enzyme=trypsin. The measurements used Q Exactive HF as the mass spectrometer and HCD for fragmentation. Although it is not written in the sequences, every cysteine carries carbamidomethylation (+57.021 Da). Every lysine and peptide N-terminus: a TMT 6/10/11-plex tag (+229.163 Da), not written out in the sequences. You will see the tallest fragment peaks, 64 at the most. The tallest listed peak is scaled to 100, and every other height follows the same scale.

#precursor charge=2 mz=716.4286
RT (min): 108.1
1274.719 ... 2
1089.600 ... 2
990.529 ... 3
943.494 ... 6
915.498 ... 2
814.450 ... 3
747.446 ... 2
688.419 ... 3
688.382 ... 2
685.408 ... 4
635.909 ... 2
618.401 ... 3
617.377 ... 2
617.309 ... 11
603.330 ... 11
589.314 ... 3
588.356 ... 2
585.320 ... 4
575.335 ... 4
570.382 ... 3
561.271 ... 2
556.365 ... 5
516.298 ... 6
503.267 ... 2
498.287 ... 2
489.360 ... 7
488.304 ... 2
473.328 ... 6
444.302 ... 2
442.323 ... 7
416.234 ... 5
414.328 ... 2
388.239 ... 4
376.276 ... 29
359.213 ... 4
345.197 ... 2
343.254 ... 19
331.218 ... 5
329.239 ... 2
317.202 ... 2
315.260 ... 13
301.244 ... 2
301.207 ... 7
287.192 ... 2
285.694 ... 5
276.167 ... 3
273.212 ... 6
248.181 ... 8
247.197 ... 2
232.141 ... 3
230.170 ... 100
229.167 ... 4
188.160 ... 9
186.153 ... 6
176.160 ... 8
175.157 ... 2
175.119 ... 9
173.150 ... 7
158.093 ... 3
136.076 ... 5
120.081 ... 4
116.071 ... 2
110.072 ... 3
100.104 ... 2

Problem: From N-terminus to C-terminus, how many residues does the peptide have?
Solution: Length: 8 residues.

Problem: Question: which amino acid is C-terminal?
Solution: Lysine, written K.

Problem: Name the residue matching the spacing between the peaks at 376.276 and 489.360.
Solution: Spacing 113.084 -> leucine or isoleucine (L/I), residue mass 113.084.

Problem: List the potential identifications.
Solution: LVNEEEIK
Certainty: 99%

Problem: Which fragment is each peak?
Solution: intact tag (230.170); a1 (315.260); b1 (343.254); y1 (376.276); a2 (414.328); b2 (442.323); y2 (489.360); b3 (556.365); y3 (618.401); b4 (685.408); y4 (747.446); b5 (814.450); a6 (915.498); b6 (943.494); y6 (990.529); y7 (1089.600)

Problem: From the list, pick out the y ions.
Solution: y1, y2, y3, y4, y6 and y7.